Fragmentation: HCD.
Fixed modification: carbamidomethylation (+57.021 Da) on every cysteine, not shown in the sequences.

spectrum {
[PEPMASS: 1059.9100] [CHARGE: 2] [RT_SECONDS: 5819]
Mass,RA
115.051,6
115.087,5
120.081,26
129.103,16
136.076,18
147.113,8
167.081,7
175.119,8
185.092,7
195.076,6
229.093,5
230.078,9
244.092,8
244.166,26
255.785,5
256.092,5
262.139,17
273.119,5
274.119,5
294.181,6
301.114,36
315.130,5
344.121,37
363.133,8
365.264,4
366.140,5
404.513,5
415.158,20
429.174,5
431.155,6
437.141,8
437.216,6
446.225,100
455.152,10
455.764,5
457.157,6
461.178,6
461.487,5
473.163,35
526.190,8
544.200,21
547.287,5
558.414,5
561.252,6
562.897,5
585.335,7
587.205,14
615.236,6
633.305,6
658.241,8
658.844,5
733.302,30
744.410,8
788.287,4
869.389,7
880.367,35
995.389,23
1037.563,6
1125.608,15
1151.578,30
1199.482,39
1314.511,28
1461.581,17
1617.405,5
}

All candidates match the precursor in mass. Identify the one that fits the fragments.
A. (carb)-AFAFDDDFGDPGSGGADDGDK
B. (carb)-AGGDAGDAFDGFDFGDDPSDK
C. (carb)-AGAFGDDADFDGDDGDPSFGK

Choose B, (carb)-AGGDAGDAFDGFDFGDDPSDK.

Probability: 0.99
Annotated peaks:
147.113	y1
262.139	y2
446.225	y4
561.252	y5
733.302	y7
880.367	y8
995.389	y9
1199.482	y11
1314.511	y12
1461.581	y13
115.051	b1
229.093	b3
344.121	b4
415.158	b5
587.205	b7
658.241	b8
129.103	y1-H2O
167.081	internal-PS-H2O
185.092	internal-PS
230.078	internal-GGD
244.092	internal-GDA
301.114	internal-GGDA
315.130	internal-AGDA
120.081	imm F